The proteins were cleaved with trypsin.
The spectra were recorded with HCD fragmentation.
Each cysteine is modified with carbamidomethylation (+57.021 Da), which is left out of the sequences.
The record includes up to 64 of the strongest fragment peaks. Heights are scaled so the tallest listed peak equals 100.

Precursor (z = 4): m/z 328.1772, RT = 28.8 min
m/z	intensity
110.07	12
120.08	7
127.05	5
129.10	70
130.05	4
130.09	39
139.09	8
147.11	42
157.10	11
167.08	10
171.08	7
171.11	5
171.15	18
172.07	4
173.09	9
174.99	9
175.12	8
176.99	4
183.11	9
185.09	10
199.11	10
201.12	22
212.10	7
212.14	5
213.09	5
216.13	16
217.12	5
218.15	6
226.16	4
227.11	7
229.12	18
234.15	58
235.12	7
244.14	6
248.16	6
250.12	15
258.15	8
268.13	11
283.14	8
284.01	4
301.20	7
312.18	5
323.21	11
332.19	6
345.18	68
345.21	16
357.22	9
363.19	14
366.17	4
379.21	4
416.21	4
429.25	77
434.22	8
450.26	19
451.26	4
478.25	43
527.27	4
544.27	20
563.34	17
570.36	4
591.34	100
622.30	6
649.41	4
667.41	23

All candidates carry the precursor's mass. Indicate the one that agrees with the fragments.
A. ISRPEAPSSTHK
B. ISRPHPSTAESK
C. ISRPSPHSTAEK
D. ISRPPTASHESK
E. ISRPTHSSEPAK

ISRPHPSTAESK, candidate B. b and y ions matched in the spectrum: 3 for A, 8 for B, 3 for C, 5 for D and 4 for E.

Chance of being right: 99%
Interpreted peaks: b5 at 591.34, y1-H2O at 129.10, y3-H2O at 345.18, y2 at 234.15, SRPH internal at 478.25, y1 at 147.11, y1-NH3 at 130.09, b2 at 201.12, a5 at 563.34, y2-H2O at 216.13, y3 at 363.19, imm H at 110.07, PS-CO internal at 157.10, PS internal at 185.09, PS-H2O internal at 167.08, y3-H2O(2+) at 173.09, b2-H2O at 183.11, b3 at 357.22, y4 at 434.22, PH internal at 235.12, SR internal at 244.14, y6 at 622.30, y2-NH3 at 217.12, b7-H2O(2+) at 379.21, y4-H2O at 416.21